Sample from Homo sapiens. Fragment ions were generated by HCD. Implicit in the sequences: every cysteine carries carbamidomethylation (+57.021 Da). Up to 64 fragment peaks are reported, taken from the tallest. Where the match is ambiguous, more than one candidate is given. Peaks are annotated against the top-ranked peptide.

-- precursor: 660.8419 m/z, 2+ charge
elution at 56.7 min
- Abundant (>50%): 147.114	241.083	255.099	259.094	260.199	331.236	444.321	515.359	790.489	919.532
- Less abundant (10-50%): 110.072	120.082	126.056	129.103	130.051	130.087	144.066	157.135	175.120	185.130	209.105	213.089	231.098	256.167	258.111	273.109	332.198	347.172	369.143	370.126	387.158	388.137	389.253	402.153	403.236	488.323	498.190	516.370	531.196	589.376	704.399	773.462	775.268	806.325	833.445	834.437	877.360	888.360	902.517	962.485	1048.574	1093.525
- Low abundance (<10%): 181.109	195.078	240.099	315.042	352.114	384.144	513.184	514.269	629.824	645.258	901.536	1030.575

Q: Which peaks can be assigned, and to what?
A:
- 147.114: y(1)
- 260.199: y(2)
- 331.236: y(3)
- 444.321: y(4)
- 515.359: y(5)
- 790.489: y(7)
- 919.532: y(8)
- 1048.574: y(9)
- 144.066: b(1)
- 273.109: b(2)
- 402.153: b(3)
- 531.196: b(4)
- 806.325: b(6)
- 877.360: b(7)
- 129.103: y(1)-18
- 130.087: y(1)-17
- 773.462: y(7)-17
- 255.099: b(2)-18
- 384.144: b(3)-18
- 513.184: b(4)-18
- 157.135: internal AL-28
- 185.130: internal AL
- 231.098: internal EE-28
- 240.099: internal EQ-18
- 241.083: internal EE-18
- 256.167: internal ALA
- 258.111: internal EQ
- 259.094: internal EE
- 332.198: internal FAL
- 347.172: internal QFA
- 370.126: internal EEE-18
- 388.137: internal EEE
- 403.236: internal FALA
- 120.082: Imm-F

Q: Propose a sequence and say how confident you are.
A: (ac)-TEEEQFALALK
Match probability: 99%